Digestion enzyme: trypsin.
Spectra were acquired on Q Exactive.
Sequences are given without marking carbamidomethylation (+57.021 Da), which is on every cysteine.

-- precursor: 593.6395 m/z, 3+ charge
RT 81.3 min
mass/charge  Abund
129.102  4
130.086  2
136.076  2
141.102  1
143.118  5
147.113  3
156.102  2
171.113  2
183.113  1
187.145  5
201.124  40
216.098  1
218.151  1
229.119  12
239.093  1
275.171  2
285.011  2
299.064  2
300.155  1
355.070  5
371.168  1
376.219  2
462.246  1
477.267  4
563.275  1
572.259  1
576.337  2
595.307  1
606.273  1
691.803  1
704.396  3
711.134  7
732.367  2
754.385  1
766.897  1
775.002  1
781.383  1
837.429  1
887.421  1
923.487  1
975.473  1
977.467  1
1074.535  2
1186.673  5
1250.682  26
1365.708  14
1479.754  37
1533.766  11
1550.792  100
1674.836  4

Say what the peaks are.
y1 +K (147.113), y2 +A (218.151), y3 +G (275.171), y4 +T (376.219), y5 +T (477.267), y6 +V (576.337), y7 +Q (704.396), y12 (1250.682), y13 +D (1365.708), y14 +N (1479.754), y15 +A (1550.792), b2 +DL (229.119), b3 +A (300.155), b15^2+ (781.383), y1-H2O (129.102), y1-NH3 (130.086), y15-NH3 (1533.766), y15-H2O^2+ (766.897), a2 (201.124), internal-AV-CO (143.118), internal-AV (171.113), Y immonium (136.076)

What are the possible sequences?
DLANDGYRAVQVTTGAK
Reliability: firm, 99%

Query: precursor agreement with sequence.
Error in ppm: +0.4 (calculated m/z 593.6392).